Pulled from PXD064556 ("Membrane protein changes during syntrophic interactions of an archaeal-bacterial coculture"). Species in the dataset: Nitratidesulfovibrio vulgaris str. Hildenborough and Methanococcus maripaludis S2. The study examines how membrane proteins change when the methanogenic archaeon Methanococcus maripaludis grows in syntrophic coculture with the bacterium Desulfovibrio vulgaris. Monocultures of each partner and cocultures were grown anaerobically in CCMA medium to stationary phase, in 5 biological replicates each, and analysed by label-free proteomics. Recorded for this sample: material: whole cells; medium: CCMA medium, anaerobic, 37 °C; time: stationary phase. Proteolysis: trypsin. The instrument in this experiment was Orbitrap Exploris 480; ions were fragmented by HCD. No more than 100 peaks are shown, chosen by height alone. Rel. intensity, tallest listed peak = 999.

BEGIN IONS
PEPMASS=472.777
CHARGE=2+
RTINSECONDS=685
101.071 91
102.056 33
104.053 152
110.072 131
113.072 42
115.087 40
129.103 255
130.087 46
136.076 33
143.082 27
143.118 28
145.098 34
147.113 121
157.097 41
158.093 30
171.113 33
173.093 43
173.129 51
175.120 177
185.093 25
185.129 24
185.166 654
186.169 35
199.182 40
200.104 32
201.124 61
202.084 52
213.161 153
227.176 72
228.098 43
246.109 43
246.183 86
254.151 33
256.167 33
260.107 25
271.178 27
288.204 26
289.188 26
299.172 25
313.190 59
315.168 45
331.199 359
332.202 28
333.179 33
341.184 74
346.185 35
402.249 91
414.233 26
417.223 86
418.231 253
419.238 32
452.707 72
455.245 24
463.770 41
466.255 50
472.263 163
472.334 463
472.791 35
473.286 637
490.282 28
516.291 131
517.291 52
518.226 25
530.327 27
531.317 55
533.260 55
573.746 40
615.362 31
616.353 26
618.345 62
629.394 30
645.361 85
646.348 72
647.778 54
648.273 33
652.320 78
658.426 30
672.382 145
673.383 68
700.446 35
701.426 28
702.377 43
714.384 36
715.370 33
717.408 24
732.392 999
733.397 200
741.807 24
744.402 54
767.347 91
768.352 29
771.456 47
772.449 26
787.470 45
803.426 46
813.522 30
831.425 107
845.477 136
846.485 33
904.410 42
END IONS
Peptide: VISNISPSK (99%)
Theoretical neutral mass: 943.5338 Da
Bonds covered: 7 of 8
From protein: Conserved hypothetical archaeal protein (MMP1217, Q6LXX8)
Position in protein: 177-185
Measured neutral mass: 943.539 Da
Order not fixed by the main ion series: P7-S8
Peak annotations:
147.113	y1
331.199	y3
418.231	y4
531.317	y5
645.361	y6
732.392	y7
845.477	y8
213.161	b2
414.233	b4
129.103	y1-H2O
130.087	y1-NH3
313.190	y3-H2O
714.384	y7-H2O
715.370	y7-NH3
185.166	a2
463.770	prec-H2O^2+
157.097	int(SP-CO)
173.129	int(IS-CO)
185.093	int(SP)
201.124	int(IS)
202.084	int(SN)
315.168	int(ISN)
186.169	a2 13C
332.202	y3 13C
733.397	y7 13C
846.485	y8 13C
Looks chimeric with: ATVGVVAGGGR, 2+, precursor 472.27. Ions: b2 173.093, y1 175.120, y4 346.185, y5 417.223, y6 516.291, y7 615.362, y8 672.382, y9 771.456